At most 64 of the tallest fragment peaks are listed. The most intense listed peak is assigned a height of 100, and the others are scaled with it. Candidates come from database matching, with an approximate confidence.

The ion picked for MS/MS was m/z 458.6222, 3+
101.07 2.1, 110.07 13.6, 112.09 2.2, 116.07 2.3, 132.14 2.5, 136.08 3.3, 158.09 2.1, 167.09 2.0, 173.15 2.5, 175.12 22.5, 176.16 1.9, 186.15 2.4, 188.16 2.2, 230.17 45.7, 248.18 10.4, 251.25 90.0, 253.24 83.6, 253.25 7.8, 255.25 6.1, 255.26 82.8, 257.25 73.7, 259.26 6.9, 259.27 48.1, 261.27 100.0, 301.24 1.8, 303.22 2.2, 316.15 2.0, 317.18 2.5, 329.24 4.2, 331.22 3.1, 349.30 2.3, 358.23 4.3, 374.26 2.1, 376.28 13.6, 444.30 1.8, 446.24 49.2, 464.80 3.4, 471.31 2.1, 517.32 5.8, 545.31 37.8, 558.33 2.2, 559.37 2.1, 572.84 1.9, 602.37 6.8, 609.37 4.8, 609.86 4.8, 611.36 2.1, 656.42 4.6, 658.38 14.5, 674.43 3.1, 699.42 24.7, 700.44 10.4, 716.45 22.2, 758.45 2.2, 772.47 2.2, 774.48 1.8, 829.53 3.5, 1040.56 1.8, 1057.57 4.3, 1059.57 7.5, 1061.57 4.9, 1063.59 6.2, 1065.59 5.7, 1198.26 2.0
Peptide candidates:
* [TMT6plex]-TDVIPSK[TMT6plex]R (prob. 95%)
Chemical formula: C55[13C]8H110N14[15N]2O17 | Calculated monoisotopic mass: 1372.8444 Da | Residues whose order the peaks leave open: P5-K7
Explained peaks:
446.24: b_2
230.17: tag ion
545.31: b_3
699.42: y_4-NH3
175.12: y_1
716.45: y_4
658.38: b_4
602.37: y_3-NH3
517.32: a_3
829.53: y_5
464.80: y_6 2+
331.22: b_1
303.22: a_1
112.09: immonium R-NH3
158.09: y_1-NH3

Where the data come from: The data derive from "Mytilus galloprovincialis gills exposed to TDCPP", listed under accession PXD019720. Biological source: Mytilus galloprovincialis. Proteolysis: trypsin. Instrument: LTQ Orbitrap Elite.